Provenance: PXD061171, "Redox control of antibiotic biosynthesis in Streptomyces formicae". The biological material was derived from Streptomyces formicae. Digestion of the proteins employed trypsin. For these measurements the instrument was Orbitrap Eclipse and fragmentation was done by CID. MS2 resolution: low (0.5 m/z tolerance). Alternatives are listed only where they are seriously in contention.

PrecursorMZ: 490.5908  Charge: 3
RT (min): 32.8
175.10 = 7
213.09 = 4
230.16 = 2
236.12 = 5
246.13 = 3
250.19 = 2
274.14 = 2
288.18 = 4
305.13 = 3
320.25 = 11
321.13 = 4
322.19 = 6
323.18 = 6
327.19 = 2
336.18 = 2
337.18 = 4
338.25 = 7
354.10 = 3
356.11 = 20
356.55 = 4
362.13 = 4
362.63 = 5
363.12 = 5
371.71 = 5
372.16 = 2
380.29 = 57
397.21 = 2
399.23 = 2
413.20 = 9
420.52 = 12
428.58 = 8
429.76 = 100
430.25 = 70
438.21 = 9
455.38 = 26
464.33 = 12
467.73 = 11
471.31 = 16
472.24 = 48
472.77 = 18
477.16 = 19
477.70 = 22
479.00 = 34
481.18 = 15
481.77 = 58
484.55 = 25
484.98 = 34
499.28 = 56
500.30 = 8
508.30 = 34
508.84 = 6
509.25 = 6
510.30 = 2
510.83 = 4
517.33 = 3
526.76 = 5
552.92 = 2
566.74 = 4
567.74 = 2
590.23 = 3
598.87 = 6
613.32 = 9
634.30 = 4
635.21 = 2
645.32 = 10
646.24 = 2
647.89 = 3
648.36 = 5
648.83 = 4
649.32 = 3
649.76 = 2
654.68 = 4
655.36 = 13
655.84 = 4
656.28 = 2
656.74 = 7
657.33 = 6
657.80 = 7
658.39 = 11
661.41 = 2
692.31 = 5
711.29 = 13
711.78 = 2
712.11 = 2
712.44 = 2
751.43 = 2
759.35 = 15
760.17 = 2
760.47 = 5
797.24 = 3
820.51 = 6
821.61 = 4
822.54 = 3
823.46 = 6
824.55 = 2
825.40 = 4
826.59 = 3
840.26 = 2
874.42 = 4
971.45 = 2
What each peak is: [(175.10, "y1"), (338.25, "y2"), (508.30, "y4"), (645.32, "y5"), (323.18, "y5²⁺"), (759.35, "y6"), (380.29, "y6²⁺"), (874.42, "y7"), (438.21, "y7²⁺"), (971.45, "y8"), (362.13, "b1"), (499.28, "b2"), (711.29, "b4"), (356.11, "b4²⁺"), (825.40, "b5"), (413.20, "b5²⁺"), (481.77, "b6²⁺"), (320.25, "y2-H2O"), (481.18, "b2-H2O"), (472.77, "b6-H2O²⁺"), (471.31, "a2"), (484.98, "precursor-H2O³⁺"), (500.30, "b2 isotope"), (646.24, "y5 isotope"), (760.17, "y6 isotope")]
Ranking:
#1 (+304.21)-GHPDNHGLYR, 99%
PTMs: a TMTpro tag on the N-terminus
Theoretical neutral mass: 1468.7496 Da
Cleavages seen: 8 of 9
Protein match: Alpha-glucosidase/glycosyl hydrolase (KY5_0699, A0A291Q2K4)
Protein positions: 246-255
Protein's organism: Streptomyces formicae